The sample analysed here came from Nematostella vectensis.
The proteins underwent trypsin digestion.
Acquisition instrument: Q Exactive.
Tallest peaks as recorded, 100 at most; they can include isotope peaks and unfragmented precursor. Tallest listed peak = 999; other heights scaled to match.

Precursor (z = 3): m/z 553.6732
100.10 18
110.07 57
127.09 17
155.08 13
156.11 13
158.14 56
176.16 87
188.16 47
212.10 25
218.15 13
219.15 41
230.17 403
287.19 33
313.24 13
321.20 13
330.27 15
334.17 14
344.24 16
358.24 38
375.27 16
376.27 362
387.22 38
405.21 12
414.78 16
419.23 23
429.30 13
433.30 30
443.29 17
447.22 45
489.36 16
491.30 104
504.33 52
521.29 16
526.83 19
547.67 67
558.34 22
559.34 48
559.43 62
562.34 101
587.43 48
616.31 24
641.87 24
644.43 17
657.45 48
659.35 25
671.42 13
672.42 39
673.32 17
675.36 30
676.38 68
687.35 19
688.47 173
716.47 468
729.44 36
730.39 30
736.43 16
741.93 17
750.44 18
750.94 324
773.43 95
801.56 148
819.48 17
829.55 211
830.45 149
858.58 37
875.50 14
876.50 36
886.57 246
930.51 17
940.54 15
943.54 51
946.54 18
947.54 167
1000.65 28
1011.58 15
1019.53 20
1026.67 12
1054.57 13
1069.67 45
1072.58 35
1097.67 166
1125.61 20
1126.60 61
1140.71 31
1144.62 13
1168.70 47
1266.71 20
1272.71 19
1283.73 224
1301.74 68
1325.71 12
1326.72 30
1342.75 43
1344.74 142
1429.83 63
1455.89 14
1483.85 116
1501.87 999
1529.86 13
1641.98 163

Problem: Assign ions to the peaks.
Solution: int(GP-28) (127.09) | int(GP) (155.08) | int(PN) (212.10) | intact tag (230.17) | y1 (376.27) | y5^2 (387.22) | y2 (491.30) | parent-18^3 (547.67) | a1 (559.43) | y3 (562.34) | b1 (587.43) | y4-17 (659.35) | y4 (676.38) | a2 (688.47) | b2 (716.47) | y5 (773.43) | a3 (801.56) | b3 (829.55) | y6 (830.45) | a4 (858.58) | b4 (886.57) | y7 (943.54) | y8-18 (1054.57) | a6 (1069.67) | y8 (1072.58) | b6 (1097.67) | a7 (1140.71) | b7 (1168.70) | b8-17 (1266.71) | b8 (1283.73)

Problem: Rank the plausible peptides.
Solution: [TMT6plex]-K[TMT6plex]ELGPNADK[TMT6plex]
Confidence: 99%

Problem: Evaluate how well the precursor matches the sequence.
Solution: The m/z should be 553.6730 in theory, so the error is +0.4 ppm.

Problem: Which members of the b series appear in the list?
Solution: b1, b2, b3, b4, b6, b7 and b8.

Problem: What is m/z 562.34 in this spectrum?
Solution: m/z 562.34, ion y3, the last 3 residues (ADK), charge 1+.

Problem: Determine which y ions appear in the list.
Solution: y1, y2, y3, y4, y5, y6, y7 and y8.